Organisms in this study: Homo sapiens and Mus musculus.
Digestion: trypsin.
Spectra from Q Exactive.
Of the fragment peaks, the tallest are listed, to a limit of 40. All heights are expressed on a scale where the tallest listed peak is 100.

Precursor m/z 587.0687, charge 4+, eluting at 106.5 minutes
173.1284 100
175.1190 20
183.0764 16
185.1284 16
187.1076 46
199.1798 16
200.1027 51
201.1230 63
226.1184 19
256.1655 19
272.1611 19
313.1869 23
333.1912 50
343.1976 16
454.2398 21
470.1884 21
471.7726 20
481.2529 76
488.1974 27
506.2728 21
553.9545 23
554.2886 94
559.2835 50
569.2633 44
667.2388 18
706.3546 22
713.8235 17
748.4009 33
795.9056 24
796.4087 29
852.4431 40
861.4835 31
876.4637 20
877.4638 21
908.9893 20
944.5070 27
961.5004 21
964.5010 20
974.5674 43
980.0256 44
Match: SVSIAALLDVNKEESNKELASK
Estimated probability: 0.90
Molecular formula: C100H173N27O37
Calculated mass: 2344.2486 Da
Precursor mass error: -1.2 ppm
Intensity explained: 28%
Bonds covered: 7 of 21
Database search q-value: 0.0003
Species: Homo sapiens
Observed mass: 2344.246 Da
Order taken from the database: S1-V2, S3-I4, D9-E18, L19-K22
Peak assignments: 187.1076 b2 | 201.1230 y4-NH3^2+ | 256.1655 IAA internal | 272.1611 SIA internal | 343.1976 SIAA internal | 795.9056 y14^2+ | 796.4087 y14^2+ M+1 | 852.4431 y15^2+ | 908.9893 y16^2+ | 944.5070 y17^2+ | 964.5010 b18^2+ | 980.0256 y18^2+